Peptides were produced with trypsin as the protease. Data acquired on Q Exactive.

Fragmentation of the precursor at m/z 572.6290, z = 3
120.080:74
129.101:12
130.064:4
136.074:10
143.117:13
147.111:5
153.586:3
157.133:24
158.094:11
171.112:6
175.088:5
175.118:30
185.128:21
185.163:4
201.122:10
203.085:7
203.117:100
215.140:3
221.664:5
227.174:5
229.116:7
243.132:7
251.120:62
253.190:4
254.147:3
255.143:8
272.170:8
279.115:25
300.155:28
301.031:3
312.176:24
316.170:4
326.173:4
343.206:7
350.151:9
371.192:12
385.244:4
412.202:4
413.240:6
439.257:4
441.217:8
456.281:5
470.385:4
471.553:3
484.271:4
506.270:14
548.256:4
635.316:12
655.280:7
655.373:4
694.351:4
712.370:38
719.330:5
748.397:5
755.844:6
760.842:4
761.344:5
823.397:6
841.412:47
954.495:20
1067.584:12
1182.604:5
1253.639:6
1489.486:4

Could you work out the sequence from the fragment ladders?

The precursor has m/z 572.6290 and charge 3+, which gives a neutral mass of 1714.865 Da.

y series, C-terminal end first, starting from the mass of water plus a proton (19.018):
y1 175.118: +156.100 = R
y2 312.176: +137.058 = H
y3 441.217: +129.041 = E
y ion 712.370: +271.153 = a gap, not read here
y ion 841.412: +129.042 = E
y ion 954.495: +113.083 = L/I
y ion 1067.584: +113.089 = L/I
y ion 1182.604: +115.020 = D
y ion 1253.639: +71.035 = A
Difference between MH+ and the last y ion: 462.23 = a gap, not read here

From the N-terminus, the b series, with one proton (1.007) as its origin:
b2 279.115: +278.108 = perhaps D + Y, or F + M (order unknown)
b3 350.151: +71.036 = A

Between the cleavages of b 350.151 and y 1253.639, by the precursor mass: 113.09 = L/I

Putting the steps together: <gap 278.108>ALADLLE<gap 271.153>EHR. This is not a full sequence. Mass does not tell L from I, so L stands for either.

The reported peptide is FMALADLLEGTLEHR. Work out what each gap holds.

278.108 = FM (calculated 278.109)
271.153 = GTL (calculated 271.153)
Peptide mass: 1714.871 Da (calculated).

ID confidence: confident, 99%
Fragment annotation: 120.080: imm F, 157.133: int AL-CO, 175.088: int MA-CO, 175.118: y1, 185.128: int AL, 201.122: int DL-CO, 203.085: int MA, 227.174: int LL, 229.116: int DL, 243.132: int LE, 251.120: a2, 279.115: b2, 300.155: int LAD, 312.176: y2, 316.170: int MAL, 350.151: b3, 371.192: int ALAD, 412.202: y7-H2O²⁺, 413.240: int LADL, 441.217: y3, 712.370: y6, 823.397: y7-H2O, 841.412: y7, 954.495: y8, 1067.584: y9, 1182.604: y10, 1253.639: y11